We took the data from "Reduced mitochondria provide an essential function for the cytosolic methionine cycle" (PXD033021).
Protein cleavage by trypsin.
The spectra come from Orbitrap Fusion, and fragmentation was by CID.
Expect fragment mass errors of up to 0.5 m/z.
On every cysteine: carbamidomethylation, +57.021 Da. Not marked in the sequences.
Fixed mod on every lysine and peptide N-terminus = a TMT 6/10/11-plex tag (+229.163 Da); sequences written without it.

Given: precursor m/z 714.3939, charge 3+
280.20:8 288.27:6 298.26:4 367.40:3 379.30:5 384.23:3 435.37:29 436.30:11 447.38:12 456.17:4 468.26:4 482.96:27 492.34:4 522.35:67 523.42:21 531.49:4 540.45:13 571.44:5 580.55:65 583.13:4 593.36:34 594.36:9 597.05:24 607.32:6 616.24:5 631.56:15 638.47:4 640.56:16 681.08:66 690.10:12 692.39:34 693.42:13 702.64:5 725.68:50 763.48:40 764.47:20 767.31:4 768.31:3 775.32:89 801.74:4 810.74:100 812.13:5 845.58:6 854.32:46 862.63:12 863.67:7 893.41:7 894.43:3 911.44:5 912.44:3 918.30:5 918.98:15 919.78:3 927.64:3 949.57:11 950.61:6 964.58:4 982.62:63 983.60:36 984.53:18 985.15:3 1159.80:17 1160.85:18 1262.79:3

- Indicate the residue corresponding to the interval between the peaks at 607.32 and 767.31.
  The observed gap, 159.99, agrees with the residue mass of cysteine (C) with carbamidomethylation, 160.03.

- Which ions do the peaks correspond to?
  b14++ (810.74) | b13++ (775.32) | y4 (522.35) | b11-H2O++ (681.08) | y11++ (580.55) | b7 (982.62) | b12++ (725.68) | b15++ (854.32) | y7 (763.48) | b7 M+1 (983.60) | y5 (593.36) | y6 (692.39) | y3 (435.37) | b9++ (597.05) | y4 M+1 (523.42) | y7 M+1 (764.47) | y11 (1159.80) | b10++ (640.56) | b10-H2O++ (631.56) | y6 M+1 (693.42) | b8++ (540.45) | b11++ (690.10) | y8 (862.63) | y9 (949.57) | y3 M+1 (436.30) | y5 M+1 (594.36) | y8 M+1 (863.67) | b6-H2O (893.41) | b3 (607.32) | y2 (288.27) | y9 M+1 (950.61) | b6 (911.44) | y12++ (616.24) | b4 (767.31) | b7-H2O (964.58) | b6-H2O M+1 (894.43) | b6 M+1 (912.44) | b16++ (927.64)

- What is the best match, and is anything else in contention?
  ITYCGSAPLSVAVASFLR - 99%

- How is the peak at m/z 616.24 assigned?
  m/z 616.24 corresponds to y12++, i.e. the last 12 residues (APLSVAVASFLR), charge 2+.